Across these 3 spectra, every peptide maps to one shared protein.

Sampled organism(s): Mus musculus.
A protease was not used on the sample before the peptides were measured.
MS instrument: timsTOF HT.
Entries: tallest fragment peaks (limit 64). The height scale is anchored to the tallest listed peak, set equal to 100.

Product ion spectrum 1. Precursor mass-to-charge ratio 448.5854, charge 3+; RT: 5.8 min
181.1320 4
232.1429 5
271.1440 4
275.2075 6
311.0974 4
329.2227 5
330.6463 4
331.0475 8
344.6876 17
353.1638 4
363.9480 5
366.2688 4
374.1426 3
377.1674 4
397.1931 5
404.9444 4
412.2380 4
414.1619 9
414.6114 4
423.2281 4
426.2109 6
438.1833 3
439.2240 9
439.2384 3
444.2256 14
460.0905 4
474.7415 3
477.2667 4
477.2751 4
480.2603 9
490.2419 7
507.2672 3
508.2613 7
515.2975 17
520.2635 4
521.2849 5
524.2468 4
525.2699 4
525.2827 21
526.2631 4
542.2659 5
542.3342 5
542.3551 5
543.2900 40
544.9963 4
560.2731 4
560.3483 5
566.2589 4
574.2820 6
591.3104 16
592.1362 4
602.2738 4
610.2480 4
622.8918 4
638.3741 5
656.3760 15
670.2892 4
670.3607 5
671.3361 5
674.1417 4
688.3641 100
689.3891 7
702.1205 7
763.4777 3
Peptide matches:
- NGKGSVLPNSDKK, probability 99%
Peaks accounted for: 275.2075 is y2, 344.6876 is y6^2, 414.1619 is PNSD internal, 426.2109 is b5-H2O, 444.2256 is b5, 477.2667 is y4, 515.2975 is a6, 525.2827 is b6-H2O, 526.2631 is b6-NH3, 543.2900 is b6, 574.2820 is y5-NH3, 591.3104 is y5, 638.3741 is b7-H2O, 656.3760 is b7, 670.3607 is y6-H2O, 671.3361 is y6-NH3, 688.3641 is y6

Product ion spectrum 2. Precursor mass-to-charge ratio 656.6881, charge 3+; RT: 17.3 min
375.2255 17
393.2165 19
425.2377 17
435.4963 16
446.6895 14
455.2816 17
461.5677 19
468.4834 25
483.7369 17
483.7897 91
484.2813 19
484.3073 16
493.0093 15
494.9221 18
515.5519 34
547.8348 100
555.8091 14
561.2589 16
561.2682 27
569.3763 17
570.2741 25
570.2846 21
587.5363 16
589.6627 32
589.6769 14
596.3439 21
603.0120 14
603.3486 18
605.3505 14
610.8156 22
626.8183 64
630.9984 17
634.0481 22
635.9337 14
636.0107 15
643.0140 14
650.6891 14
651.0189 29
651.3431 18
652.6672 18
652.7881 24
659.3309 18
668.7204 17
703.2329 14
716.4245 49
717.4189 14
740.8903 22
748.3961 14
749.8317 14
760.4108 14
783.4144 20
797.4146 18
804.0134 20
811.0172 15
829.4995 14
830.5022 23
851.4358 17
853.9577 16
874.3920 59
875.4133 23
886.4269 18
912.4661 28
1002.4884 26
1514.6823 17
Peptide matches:
- SDRTTPTDKHIEVLIDK, probability 99%
Peaks accounted for: 375.2255 is y3, 483.7897 is y8^2, 547.8348 is y9^2, 561.2589 is b5, 561.2682 is b10-H2O^2, 569.3763 is y5-H2O, 570.2741 is b10^2, 596.3439 is y10-H2O^2, 605.3505 is y10^2, 626.8183 is b11^2, 650.6891 is precursor-H2O^3, 651.0189 is precursor-NH3^3, 716.4245 is y6, 797.4146 is b14^2, 829.4995 is y7, 853.9577 is b15^2, 874.3920 is b8, 1002.4884 is b9

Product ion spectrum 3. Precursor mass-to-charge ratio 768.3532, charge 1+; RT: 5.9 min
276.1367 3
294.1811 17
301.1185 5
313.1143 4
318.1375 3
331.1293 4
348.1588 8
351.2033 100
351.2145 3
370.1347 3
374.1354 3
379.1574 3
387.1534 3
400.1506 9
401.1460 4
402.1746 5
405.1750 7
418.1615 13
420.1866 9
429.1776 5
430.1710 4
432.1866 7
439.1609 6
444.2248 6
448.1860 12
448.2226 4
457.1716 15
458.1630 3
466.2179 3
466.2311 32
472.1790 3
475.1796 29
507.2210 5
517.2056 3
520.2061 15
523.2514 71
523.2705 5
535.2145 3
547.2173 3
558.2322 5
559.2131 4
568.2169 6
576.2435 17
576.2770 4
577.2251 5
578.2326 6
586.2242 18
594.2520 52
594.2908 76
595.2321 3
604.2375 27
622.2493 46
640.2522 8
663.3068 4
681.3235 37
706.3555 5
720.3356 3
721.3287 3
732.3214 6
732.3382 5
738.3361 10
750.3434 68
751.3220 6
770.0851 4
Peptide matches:
- SSAGDGFK, probability 99%
Peaks accounted for: 294.1811 is y2, 351.2033 is y3, 400.1506 is b5-H2O, 418.1615 is b5, 448.2226 is y4-H2O, 457.1716 is b6-H2O, 466.2311 is y4, 475.1796 is b6, 523.2514 is y5, 576.2770 is y6-H2O, 594.2520 is a7, 594.2908 is y6, 604.2375 is b7-H2O, 622.2493 is b7, 663.3068 is y7-H2O, 681.3235 is y7, 750.3434 is precursor-H2O, 751.3220 is precursor-NH3

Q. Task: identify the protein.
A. Sterol carrier protein 2 (Scp2, P32020).

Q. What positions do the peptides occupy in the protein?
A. SDRTTPTDKHIEVLIDK (134-150), SSAGDGFK (425-432), NGKGSVLPNSDKK (480-492).

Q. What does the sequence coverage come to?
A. 38 of the 547 residues, or 7%.